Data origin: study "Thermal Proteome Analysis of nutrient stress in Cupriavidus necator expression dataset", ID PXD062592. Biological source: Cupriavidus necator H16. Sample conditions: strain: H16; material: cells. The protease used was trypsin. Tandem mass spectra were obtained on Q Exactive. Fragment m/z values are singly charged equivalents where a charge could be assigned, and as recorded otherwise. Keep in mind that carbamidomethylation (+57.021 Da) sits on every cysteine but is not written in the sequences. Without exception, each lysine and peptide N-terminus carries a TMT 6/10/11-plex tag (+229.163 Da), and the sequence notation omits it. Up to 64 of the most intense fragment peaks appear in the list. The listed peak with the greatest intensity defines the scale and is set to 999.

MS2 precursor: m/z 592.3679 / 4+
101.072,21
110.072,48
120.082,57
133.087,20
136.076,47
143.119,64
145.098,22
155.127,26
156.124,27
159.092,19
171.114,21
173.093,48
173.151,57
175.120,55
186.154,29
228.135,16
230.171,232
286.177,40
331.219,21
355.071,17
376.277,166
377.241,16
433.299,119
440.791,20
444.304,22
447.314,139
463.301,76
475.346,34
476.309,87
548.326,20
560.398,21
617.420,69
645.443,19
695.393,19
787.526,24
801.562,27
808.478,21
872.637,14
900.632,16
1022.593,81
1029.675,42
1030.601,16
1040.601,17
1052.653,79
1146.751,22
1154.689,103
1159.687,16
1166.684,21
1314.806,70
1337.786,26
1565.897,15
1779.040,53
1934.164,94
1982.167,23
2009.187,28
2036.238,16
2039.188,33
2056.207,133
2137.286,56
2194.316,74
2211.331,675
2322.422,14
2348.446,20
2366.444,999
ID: TLKVEGIDKFDGK (confidence 0.50); alternatively TLKVEGLDKFDGK (confidence 0.50)
Neutral mass: 2365.442 Da
Ions assigned, taking the likeliest candidate:
2366.44 → prec
230.17 → intact tag
376.28 → y1
433.30 → y2
1934.16 → b11
1052.65 → y5
1314.81 → b8
120.08 → immonium F
1029.68 → b5
801.56 → b3
1337.79 → y8
444.30 → b2
331.22 → b1
548.33 → y3
695.39 → y4
2036.24 → y12
900.63 → b4
1565.90 → y10
872.64 → a4